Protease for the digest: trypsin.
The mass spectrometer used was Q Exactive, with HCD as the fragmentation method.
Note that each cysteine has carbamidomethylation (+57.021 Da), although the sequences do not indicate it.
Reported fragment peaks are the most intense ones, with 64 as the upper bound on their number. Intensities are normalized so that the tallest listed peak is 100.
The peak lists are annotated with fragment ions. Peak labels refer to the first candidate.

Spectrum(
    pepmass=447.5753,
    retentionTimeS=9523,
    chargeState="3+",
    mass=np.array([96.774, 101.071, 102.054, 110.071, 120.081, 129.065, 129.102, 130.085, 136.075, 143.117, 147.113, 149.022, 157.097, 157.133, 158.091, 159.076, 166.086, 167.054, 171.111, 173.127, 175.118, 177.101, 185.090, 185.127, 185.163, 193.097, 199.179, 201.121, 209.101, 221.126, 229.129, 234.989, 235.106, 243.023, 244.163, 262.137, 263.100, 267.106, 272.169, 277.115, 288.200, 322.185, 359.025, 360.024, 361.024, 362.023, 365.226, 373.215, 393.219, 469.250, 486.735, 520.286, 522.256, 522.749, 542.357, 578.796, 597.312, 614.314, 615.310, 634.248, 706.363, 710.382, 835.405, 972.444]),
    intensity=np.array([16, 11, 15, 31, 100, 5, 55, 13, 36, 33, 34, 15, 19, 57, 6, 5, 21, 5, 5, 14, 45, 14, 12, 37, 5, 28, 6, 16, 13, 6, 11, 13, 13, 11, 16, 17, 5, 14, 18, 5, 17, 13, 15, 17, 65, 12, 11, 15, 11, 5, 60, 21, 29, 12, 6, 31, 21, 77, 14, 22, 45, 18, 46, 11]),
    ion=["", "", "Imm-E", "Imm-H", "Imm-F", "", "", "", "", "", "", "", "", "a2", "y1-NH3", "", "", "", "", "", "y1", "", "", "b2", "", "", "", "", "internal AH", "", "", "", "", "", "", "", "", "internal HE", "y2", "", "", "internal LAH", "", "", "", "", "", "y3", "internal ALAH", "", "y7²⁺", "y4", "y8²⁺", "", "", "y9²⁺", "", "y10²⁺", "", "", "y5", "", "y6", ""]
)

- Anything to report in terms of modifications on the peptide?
  No reportable modification.

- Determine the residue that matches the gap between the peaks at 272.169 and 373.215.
  The spacing comes out at 101.046. That corresponds to threonine (T), residue mass 101.048.

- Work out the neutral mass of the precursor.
  It comes to 1339.704 Da, via (m/z − 1.00728) × 3.

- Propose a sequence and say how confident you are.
  - IALAHEWFTPR	0.99